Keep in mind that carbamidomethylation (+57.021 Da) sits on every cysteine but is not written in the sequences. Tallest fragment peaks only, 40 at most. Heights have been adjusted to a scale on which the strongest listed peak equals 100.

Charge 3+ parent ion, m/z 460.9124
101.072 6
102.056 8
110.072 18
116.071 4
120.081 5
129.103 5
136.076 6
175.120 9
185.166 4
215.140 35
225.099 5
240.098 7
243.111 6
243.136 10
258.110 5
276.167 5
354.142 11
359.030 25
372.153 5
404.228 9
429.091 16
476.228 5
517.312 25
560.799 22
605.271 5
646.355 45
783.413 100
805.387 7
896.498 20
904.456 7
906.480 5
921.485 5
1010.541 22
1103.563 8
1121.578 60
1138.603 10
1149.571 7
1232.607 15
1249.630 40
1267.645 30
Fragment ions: 175.120 y1 +R; 276.167 y2 +T; 404.228 y3 +Q; 517.312 y4 +L; 646.355 y5 +E; 783.413 y6 +H; 896.498 y7 +I; 1010.541 y8 +N; 1138.603 y9 +Q; 1267.645 y10 +E; 243.136 b2 +LE; 1121.578 y9-NH3; 560.799 y9-H2O^2+; 1249.630 y10-H2O; 215.140 a2; 240.098 int. EQ-H2O; 243.111 int. QN; 258.110 int. EQ; 354.142 int. EQN-H2O; 372.153 int. EQN; 101.072 immonium Q; 102.056 immonium E; 110.072 immonium H
Interpretation: LEQNIHELQTR
Match confidence: 99%
Lower-ranked matches: none found
PTMs: none
Calculated monoisotopic mass: 1379.7157 Da
Precursor mass error: -0.3 ppm
Explained intensity: 79%
Cleavages seen: 10 of 10
Protein match: Transcriptional regulator SlyA (slyA, A0A7H8UHM2)
Location: 135-145
Protein's organism: Enterobacter cloacae
Residues the ladder does not order: none

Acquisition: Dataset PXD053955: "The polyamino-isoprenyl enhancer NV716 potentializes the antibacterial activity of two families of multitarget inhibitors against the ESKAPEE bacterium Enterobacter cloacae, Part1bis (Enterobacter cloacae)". The sample was prepared from Enterobacter cloacae. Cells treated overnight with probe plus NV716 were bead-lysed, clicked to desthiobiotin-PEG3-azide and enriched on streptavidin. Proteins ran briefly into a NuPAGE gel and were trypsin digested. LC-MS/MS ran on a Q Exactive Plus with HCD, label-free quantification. Experimental condition: strain: ATCC 23355; material: cell lysate; extract: streptavidin enrichment of click-labelled proteins. The digestion used trypsin. For these measurements the instrument was Q Exactive Plus. Peaks come from MaxQuant's processed lists, in which most multiply charged fragments are given as 1+.